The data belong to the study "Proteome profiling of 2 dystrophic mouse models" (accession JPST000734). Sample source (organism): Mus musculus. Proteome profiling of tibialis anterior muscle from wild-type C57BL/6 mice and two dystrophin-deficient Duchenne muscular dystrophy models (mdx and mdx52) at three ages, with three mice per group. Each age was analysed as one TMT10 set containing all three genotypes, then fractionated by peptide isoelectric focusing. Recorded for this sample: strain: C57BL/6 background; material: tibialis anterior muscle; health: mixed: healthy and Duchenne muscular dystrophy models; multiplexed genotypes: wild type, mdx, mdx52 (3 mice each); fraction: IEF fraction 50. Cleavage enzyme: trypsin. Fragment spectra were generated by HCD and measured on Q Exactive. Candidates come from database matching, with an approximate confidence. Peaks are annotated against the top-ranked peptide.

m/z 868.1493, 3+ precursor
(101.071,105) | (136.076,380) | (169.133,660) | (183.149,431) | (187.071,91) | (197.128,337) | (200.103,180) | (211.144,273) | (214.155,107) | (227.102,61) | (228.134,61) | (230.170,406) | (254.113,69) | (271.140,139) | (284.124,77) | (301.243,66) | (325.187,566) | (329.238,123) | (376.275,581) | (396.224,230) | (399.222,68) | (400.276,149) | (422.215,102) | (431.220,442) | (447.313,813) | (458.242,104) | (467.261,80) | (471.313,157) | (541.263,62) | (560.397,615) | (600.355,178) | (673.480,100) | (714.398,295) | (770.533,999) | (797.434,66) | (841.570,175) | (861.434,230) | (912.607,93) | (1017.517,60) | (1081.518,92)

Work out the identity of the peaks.
y1 +K[TMT6plex] 376.275 | y2 +A 447.313 | y3 +I 560.397 | y4 +I 673.480 | y5 +P 770.533 | y6 +A 841.570 | y7 +A 912.607 | b1 +[TMT6plex]-V 329.238 | b2 +A 400.276 | b3 +A 471.313 | b4 +E 600.355 | b5 +N 714.398 | b6 +M[Oxidation] 861.434 | b8 +YG 1081.518 | b6-CH4SO 797.434 | b8-CH4SO 1017.517 | a1 301.243 | int PV-CO 169.133 | int PI-CO 183.149 | int GE 187.071 | int PV 197.128 | int QA 200.103 | int PI 211.144 | int EP 227.102 | int VQ 228.134 | int QAA 271.140 | int GEP 284.124 | int PVQ 325.187 | int PVQA 396.224 | int PVQAA 467.261 | imm(Q) 101.071 | imm(Y) 136.076 | tag ion 230.170

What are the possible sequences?
[TMT6plex]-VAAENM[Oxidation]YGVGEPVQAAPIIAK[TMT6plex]
ID confidence: 0.99

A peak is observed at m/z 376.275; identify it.
m/z 376.275 is due to y1, that is, the last residue (K), charge 1+.